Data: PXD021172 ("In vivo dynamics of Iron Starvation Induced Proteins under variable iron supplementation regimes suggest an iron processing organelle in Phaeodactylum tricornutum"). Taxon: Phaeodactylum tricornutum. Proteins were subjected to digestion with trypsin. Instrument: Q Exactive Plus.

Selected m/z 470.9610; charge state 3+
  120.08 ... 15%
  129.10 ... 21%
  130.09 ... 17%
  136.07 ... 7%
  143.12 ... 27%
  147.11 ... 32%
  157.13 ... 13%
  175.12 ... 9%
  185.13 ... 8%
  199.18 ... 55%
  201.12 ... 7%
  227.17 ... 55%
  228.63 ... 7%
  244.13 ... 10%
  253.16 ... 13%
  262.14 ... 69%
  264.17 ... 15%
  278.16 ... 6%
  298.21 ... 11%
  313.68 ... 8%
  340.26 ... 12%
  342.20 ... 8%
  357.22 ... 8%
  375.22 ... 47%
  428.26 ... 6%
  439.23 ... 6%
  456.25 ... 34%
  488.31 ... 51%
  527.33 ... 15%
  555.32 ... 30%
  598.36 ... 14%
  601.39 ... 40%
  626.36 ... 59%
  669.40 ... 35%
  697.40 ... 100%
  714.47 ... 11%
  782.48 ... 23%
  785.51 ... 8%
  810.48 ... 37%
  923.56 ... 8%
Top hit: IRE[Carbamidomethyl]VAALLLIDK (50%); alternatively [Carbamidomethyl]-IREVAALLLIDK (20%); alternatively anything else (30%)
Fragment matches (first sequence): 147.11 y(1); 262.14 y(2); 375.22 y(3); 488.31 y(4); 601.39 y(5); 714.47 y(6); 785.51 y(7); 456.25 b(3); 228.63 b(3)^2; 555.32 b(4); 278.16 b(4)^2; 626.36 b(5); 313.68 b(5)^2; 697.40 b(6); 810.48 b(7); 923.56 b(8); 129.10 y(1)-H2O; 130.09 y(1)-NH3; 244.13 y(2)-H2O; 253.16 b(2)-NH3; 439.23 b(3)-NH3; 428.26 a(3); 527.33 a(4); 598.36 a(5); 669.40 a(6); 782.48 a(7); 157.13 int. AL-CO; 185.13 int. AL; 199.18 int. LL-CO; 227.17 int. LL; 298.21 int. ALL; 340.26 int. LLL; 342.20 int. LID